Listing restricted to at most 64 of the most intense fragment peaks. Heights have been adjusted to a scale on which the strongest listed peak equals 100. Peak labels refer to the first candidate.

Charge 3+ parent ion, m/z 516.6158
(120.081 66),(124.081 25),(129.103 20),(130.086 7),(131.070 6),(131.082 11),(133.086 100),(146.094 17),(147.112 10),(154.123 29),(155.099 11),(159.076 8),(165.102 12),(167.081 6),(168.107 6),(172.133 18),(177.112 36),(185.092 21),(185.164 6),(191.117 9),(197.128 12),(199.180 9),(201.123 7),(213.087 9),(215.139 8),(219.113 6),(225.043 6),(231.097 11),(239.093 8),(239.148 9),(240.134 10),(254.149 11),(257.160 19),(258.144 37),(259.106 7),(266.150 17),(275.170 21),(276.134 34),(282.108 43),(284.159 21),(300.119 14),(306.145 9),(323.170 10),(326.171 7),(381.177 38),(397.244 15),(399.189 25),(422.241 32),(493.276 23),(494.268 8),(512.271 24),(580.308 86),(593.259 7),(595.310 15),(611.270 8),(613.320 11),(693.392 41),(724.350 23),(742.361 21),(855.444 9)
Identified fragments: 120.081 is imm(F), 129.103 is y1-18, 130.086 is y1-17, 131.082 is SA-28 internal, 147.112 is y1, 159.076 is SA internal, 185.092 is a2, 191.117 is AF-28 internal, 197.128 is IT-18 internal, 201.123 is LS internal, 213.087 is b2, 215.139 is IT internal, 219.113 is AF internal, 231.097 is TE internal, 257.160 is y2-18, 258.144 is y2-17, 266.150 is PSV-18 internal, 275.170 is y2, 276.134 is FQ internal, 282.108 is b3-18, 284.159 is PSV internal, 300.119 is b3, 306.145 is SAF internal, 381.177 is b4-18, 397.244 is PSVI internal, 399.189 is b4, 422.241 is y3, 493.276 is y4, 512.271 is b5, 580.308 is y5, 595.310 is b6-18, 613.320 is b6, 693.392 is y6, 724.350 is b7-18, 742.361 is b7, 855.444 is b8
Possible identities:
  DPSVITEILSAFQK, 99%
Mods: none | Elemental formula: C70H114N16O23 | Theoretical neutral mass: 1546.8243 Da | Precursor mass error: +0.8 ppm | Intensity explained: 68% | Source protein: Acetyl-coenzyme A synthetase 2-like, mitochondrial (Acss1, Q99NB1) | Species: Mus musculus | Neutral mass: 1546.826 Da | Cleavage: one end was not made by the enzyme | Order taken from the database: D1-P2

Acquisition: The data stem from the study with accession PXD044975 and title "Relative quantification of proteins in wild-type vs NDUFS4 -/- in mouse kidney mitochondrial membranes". The sample comes from Mus musculus. Sample details: material: kidney mitochondrial membranes; genotype: wild type; health: healthy; time: age 4-5 weeks. Proteins were cut into peptides with trypsin. Fragment spectra were generated by HCD and measured on Q Exactive HF.